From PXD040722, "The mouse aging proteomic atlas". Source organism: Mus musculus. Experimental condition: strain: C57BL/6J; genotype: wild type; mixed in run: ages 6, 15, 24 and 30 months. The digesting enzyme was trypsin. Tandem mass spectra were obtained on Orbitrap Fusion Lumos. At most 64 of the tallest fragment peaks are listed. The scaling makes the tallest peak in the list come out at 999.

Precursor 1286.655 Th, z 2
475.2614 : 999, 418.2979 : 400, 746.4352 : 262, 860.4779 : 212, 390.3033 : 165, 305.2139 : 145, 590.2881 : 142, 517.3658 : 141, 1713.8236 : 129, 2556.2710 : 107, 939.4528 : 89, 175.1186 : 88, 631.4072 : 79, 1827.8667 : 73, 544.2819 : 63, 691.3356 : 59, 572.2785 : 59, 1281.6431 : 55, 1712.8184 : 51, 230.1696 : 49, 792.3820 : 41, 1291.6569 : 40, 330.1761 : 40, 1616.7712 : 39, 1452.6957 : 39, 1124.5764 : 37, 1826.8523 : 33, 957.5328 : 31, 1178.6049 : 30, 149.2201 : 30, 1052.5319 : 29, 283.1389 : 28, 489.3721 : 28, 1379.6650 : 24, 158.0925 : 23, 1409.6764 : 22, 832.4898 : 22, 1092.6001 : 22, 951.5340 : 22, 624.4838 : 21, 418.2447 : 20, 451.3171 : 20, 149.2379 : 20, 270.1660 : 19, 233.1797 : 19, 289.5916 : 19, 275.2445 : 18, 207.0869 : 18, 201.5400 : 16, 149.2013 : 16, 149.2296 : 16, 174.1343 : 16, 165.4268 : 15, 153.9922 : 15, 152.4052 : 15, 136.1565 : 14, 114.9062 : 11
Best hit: (tmtpro)-IVNDNPYGNGTAIFTTN(deam)GATAR - confident
PTMs: a TMTpro tag on the N-terminus and deamidation on N17 | Molecular formula: C105[13C]7H175N29[15N]2O38 | Intensity explained: 77% | Cleavages seen: 16 of 21 | Source protein: Methylmalonate-semialdehyde/malonate-semialdehyde dehydrogenase [acylating], mitochondrial (Aldh6a1, Q9EQ20) | Protein's organism: Mus musculus | Order not fixed by the main ion series: G8-N9, G10-A12, A19-A21
Fragment assignments: 475.2614: y5 | 418.2979: b1 | 746.4352: b4 | 860.4779: b5 | 390.3033: a1 | 305.2139: tag ion | 590.2881: y6 | 517.3658: b2 | 939.4528: y9 | 175.1186: y1 | 631.4072: b3 | 691.3356: y7 | 572.2785: y6-H2O | 1281.6431: y13 | 1712.8184: y17 | 792.3820: y8 | 1291.6569: b9 | 330.1761: y3-NH3 | 1452.6957: y15 | 1826.8523: y18 | 957.5328: b6 | 1052.5319: y10 | 489.3721: a2 | 158.0925: y1-NH3 | 418.2447: y4